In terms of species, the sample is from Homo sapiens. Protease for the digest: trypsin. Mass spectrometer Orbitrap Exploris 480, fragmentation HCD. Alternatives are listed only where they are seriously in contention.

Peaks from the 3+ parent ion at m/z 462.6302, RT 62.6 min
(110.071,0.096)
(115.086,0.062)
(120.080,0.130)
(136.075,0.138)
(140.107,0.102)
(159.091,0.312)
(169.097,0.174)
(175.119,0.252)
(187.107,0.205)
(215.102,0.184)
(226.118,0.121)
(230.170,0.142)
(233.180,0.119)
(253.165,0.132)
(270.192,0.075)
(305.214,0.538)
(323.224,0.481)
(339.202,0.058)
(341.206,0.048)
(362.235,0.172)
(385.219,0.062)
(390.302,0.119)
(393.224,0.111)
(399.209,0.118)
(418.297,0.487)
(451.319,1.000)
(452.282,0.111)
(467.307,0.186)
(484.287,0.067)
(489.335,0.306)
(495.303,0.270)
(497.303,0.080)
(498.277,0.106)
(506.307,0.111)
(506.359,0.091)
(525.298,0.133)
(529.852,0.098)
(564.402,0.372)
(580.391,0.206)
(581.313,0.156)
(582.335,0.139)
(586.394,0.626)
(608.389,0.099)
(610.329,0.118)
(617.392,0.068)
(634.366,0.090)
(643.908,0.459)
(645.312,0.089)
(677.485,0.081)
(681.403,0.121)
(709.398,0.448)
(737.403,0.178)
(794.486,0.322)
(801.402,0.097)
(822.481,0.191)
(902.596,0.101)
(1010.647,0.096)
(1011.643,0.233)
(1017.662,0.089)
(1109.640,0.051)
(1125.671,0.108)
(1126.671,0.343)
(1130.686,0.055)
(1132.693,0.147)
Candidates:
1. VDIRPQLLK(tmtpro) | near certain
Modifications: a TMTpro tag on K9; Elemental formula: C57[13C]7H113N15[15N]2O16; Precursor error: -2.8 ppm; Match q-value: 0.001; Taxon: Homo sapiens; Order not fixed by the main ion series: P5-Q6
Fragment annotation: y1 at 451.319, y2 at 564.402, y3 at 677.485, y5 at 902.596, y6++ at 529.852, y7++ at 586.394, y8++ at 643.908, b2 at 215.102, b4 at 484.287, b6 at 709.398, b7 at 822.481, a2 at 187.107, a6 at 681.403, a7 at 794.486, int(PQL) at 339.202, int(DIR) at 385.219, int(IRPQ) at 495.303, whole tag at 305.214